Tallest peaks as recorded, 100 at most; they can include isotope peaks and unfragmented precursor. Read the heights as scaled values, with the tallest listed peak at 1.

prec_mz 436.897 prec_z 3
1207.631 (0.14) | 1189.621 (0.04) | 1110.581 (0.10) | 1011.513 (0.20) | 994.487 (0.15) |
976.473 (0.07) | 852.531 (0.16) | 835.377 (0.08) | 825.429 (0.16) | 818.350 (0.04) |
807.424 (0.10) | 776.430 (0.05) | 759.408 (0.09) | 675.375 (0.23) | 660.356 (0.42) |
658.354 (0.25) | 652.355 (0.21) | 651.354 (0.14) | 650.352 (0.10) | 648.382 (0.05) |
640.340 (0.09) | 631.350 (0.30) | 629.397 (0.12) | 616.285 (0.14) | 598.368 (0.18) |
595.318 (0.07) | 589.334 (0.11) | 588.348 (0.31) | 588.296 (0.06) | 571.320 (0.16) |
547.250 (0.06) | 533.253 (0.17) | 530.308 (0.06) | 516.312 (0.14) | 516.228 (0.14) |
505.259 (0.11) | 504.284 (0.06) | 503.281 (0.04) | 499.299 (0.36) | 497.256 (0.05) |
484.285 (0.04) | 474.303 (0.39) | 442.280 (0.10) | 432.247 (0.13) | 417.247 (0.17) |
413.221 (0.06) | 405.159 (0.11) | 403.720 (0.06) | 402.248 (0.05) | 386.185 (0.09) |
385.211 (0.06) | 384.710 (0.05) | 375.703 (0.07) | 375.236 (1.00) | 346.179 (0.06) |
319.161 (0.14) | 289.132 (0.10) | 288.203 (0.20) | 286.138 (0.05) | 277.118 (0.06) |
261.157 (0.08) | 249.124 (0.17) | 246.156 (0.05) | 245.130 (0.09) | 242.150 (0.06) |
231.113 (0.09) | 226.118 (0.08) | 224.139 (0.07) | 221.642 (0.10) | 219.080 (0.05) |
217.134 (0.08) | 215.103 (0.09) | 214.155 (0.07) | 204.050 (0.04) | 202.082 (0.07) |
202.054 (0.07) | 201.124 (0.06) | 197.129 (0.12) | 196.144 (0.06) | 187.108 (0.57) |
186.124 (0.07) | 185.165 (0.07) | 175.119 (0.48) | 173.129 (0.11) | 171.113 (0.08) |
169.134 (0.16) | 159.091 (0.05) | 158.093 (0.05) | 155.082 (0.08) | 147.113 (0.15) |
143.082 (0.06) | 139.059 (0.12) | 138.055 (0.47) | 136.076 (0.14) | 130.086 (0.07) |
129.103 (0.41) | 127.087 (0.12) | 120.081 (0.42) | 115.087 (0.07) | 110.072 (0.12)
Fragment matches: y1 +R = 175.119, y2 +I = 288.203, y3 +S = 375.236, y4 +V = 474.303, y5 +N = 588.348, y6 +S = 675.375, y7 +T = 776.430, b2 +KC[Carbamidomethyl] = 289.132, b3 +P = 386.185, b4 +F = 533.253, b7 +TSN = 835.377, y1-NH3 = 158.093, y5-NH3 = 571.320, y6-NH3 = 658.354, b4-NH3 = 516.228, b7-NH3 = 818.350, a4 = 505.259, internal-PFT = 346.179, internal-C[Carbamidomethyl]PF = 405.159, internal-PFTSN = 547.250, immonium F = 120.081
Putative peptide: KC[Carbamidomethyl]PFTSNVSIR
Confidence: 99%
Modifications: carbamidomethylation on C2; Formula: C56H93N17O17S; Theoretical neutral mass: 1307.6656 Da; Share of listed intensity explained: 32%; Bonds covered: 9 of 10; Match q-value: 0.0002; Measured neutral mass: 1307.669 Da

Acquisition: The sample comes from Trypanosoma brucei. Experimental condition: material: cells; time: bloodstream form. The enzyme used for digestion was trypsin. MS/MS acquired on Q Exactive. The peak lists were processed by MaxQuant, which moves fragments of known charge to their 1+ m/z.